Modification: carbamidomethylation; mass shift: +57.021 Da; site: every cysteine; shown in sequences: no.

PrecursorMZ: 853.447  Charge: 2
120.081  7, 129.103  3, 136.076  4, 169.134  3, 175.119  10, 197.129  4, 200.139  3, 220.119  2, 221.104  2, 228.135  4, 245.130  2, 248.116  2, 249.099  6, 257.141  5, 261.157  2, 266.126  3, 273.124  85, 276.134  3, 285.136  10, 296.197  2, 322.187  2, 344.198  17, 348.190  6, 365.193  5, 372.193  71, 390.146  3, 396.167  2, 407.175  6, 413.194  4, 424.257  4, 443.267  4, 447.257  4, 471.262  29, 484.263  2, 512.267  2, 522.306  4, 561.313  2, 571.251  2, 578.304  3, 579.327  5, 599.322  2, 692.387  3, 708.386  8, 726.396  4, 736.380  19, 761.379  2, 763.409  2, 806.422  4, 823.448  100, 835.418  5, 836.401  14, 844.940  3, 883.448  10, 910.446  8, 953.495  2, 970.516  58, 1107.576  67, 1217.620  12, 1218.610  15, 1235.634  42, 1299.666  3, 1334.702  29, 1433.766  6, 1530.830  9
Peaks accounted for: 175.119 y1 +R, 322.187 y2 +F, 522.306 y4 +SL, 579.327 y5 +G, 726.396 y6 +F, 823.448 y7 +P, 970.516 y8 +F, 1107.576 y9 +H, 1235.634 y10 +Q, 1334.702 y11 +V, 1433.766 y12 +V, 1530.830 y13 +P, 273.124 b2 +(+27.99)-FP, 372.193 b3 +V, 471.262 b4 +V, 599.322 b5 +Q, 736.380 b6 +H, 883.448 b7 +F, 561.313 y5-18, 708.386 y6-18, 806.422 y7-17, 953.495 y8-17, 1217.620 y10-18, 1218.610 y10-17, 245.130 a2, 344.198 a3, 443.267 a4, 844.940 p-17^2, 169.134 internal PV-28, 197.129 internal PV, 200.139 internal VQ-28, 228.135 internal VQ, 257.141 internal HF-28, 266.126 internal QH, 285.136 internal HF, 296.197 internal PVV, 348.190 internal SLF, 365.193 internal VQH, 413.194 internal QHF, 424.257 internal PVVQ, 512.267 internal VQHF, 120.081 F immonium
Best match: (+27.99)-FPVVQHFPFGSLFR - 0.90
Modifications: formylation on the N-terminus
Monoisotopic mass: 1704.8776 Da
Explained intensity: 89%
Bonds covered: 12 of 13
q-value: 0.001
Neutral mass: 1704.879 Da
Residues whose order the peaks leave open: S11-L12

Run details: Species of origin: Sordaria macrospora. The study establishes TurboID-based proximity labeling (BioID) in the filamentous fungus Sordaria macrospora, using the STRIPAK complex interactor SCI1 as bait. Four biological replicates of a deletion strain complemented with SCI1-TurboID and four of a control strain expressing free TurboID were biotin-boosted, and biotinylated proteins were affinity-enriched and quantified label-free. Experimental condition: material: mycelium; medium: Sordaria Westergaard's medium with 50 nM biotin and 40 mg/L arginine; time: 4 days growth; treatment: biotin boost 10 µM, 30 min; extract: biotin affinity purification (Strep-Tactin). The digestion used trypsin. Analysis was carried out on Q Exactive HF. Charge deconvolution was applied to those fragments whose charge was readable.